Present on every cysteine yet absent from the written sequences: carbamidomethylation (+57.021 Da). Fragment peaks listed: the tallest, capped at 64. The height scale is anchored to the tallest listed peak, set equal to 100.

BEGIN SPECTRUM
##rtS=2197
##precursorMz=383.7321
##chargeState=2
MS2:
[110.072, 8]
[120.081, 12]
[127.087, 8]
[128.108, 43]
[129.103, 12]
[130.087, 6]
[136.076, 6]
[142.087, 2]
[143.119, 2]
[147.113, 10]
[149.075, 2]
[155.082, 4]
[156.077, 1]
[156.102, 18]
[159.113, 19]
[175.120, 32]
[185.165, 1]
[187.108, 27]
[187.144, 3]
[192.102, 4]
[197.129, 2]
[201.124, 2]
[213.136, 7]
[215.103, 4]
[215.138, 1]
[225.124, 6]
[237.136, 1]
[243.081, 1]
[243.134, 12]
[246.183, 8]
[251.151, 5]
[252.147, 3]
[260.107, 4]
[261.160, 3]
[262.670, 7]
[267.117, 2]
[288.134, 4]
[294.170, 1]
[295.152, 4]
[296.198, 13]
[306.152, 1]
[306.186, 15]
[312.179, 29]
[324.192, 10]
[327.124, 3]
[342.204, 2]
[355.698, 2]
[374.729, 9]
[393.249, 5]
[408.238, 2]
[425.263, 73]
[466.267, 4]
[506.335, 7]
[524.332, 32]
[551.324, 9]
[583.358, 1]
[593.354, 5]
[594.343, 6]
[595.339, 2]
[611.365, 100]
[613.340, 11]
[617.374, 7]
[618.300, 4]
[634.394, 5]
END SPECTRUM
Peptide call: [+42.0106]-LSVIHR (leaning, 65%); or [+42.0106]-LSVLHR (doubtful, 30%)
Observed mass: 765.450 Da
Identified fragments (top candidate): 110.072 immonium H; 128.108 a1; 156.102 b1; 159.113 internal SV-CO; 175.120 y1; 187.108 internal SV; 215.138 a2; 225.124 b2-H2O; 243.134 b2; 251.151 internal IH; 262.670 y4++; 294.170 y2-H2O; 295.152 y2-NH3; 306.186 y5++; 312.179 y2; 324.192 b3-H2O; 342.204 b3; 374.729 parent-H2O++; 408.238 y3-NH3; 425.263 y3; 524.332 y4; 593.354 y5-H2O; 594.343 y5-NH3; 611.365 y5

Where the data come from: The biological material was derived from Homo sapiens. Digestion of the proteins employed trypsin. Peptides were fragmented with HCD.